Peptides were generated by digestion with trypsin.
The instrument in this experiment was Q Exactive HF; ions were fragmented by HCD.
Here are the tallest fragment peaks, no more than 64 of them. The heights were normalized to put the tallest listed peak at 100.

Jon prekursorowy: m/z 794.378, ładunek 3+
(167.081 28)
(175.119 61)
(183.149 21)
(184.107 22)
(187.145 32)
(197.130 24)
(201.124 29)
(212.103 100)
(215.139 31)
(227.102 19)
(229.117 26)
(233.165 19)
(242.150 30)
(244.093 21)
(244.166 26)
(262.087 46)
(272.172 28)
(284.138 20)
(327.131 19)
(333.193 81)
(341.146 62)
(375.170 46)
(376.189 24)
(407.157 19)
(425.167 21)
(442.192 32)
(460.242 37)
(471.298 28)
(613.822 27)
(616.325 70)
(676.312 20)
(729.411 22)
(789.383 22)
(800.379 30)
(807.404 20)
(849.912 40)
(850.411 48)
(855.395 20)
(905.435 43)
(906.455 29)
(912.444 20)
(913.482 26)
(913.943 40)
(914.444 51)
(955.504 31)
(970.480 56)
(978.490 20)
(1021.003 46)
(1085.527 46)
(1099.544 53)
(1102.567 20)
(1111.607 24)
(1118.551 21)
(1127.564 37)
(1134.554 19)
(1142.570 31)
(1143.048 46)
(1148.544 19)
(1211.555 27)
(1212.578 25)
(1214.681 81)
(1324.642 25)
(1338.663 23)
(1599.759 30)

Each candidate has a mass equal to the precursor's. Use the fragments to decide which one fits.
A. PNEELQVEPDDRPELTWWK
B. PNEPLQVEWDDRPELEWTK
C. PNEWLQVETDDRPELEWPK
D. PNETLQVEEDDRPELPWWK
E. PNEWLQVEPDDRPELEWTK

The answer is D. Looking at matched b and y ions, we get 6 for A, 5 for B, 8 for C, 16 for D and 6 for E.

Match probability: 90%
Annotation:
b2: 212.10
y2: 333.19
y4: 616.33
b3: 341.15
y15^2: 970.48
y14^2 M+1: 914.44
y13^2 M+1: 850.41
y17^2: 1085.53
y16^2: 1021.00
y14-NH3^2: 905.44
y14^2: 913.94
y13^2: 849.91
int TL-CO: 187.15
b4: 442.19
y7: 955.50
int TL: 215.14
y12^2: 800.38
int LQ: 242.15
y12: 1599.76
int VE-CO: 201.12
y9^2: 613.82
int VE: 229.12
y10-NH3: 1324.64
y8: 1111.61
int TL-H2O: 197.13
y5: 729.41
a2: 184.11
int NE: 244.09
b4-NH3: 425.17
int PW: 284.14
int PE: 227.10